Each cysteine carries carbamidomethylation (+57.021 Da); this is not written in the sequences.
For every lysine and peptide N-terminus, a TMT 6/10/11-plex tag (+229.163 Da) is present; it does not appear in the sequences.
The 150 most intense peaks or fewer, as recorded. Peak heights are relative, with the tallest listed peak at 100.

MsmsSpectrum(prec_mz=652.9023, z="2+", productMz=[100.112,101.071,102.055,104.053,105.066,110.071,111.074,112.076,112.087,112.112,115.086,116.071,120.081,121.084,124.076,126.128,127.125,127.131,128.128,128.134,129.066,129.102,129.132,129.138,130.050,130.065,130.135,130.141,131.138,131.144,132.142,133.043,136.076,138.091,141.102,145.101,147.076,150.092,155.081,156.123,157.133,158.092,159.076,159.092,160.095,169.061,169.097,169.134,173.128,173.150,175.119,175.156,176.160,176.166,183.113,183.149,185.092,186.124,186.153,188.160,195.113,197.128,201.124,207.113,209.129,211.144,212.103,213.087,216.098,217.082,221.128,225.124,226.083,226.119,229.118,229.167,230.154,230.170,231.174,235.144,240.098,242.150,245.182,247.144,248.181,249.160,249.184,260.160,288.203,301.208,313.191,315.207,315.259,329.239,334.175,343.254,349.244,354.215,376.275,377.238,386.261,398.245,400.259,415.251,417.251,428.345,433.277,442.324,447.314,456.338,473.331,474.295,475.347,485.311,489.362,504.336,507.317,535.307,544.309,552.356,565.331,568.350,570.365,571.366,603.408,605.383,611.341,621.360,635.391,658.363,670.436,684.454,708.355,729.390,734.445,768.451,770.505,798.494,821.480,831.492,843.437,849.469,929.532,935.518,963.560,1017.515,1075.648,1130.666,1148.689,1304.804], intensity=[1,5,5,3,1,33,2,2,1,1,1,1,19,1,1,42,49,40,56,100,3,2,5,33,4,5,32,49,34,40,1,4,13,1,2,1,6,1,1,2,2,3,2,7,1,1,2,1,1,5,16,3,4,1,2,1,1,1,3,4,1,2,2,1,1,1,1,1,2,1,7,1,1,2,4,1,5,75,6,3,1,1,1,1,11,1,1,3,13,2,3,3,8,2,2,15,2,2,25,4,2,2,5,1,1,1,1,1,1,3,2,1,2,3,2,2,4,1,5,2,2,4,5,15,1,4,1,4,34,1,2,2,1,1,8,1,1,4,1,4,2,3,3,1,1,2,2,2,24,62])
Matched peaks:
  128.134 reporter ion
  230.170 cleaved tag
  1304.804 precursor
  128.128 reporter ion
  130.141 reporter ion
  127.125 reporter ion
  126.128 reporter ion
  127.131 reporter ion
  131.144 reporter ion
  131.138 reporter ion
  129.138 reporter ion
  130.135 reporter ion
  376.275 y1
  343.254 b1
  571.366 b3
  734.445 y4
  315.259 a1
  231.174 cleaved tag 13C
  129.132 reporter ion
  621.360 y3
  507.317 y2
  798.494 b5
  849.469 y5
  456.338 b2
  104.053 imm. M
  929.532 b6
  684.454 b4
  132.142 reporter ion 13C
  428.345 a2
What it could be:
1) LLDLNMK, high
PTMs: only the fixed ones
Precursor error: -3.0 ppm
Explained intensity: 64%
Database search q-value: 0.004
Measured neutral mass: 1303.790 Da

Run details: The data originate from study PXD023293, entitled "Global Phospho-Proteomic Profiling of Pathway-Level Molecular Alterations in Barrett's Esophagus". The sample originates from Homo sapiens. Conditions of this sample: material: esophageal biopsy; multiplexed: Barrett's esophagus, paired adjacent normal and non-Barrett's control biopsies. Proteins were subjected to digestion with trypsin. MS instrument: Q Exactive HF-X. Fragments with a clear isotope pattern were recalculated as singly charged ions.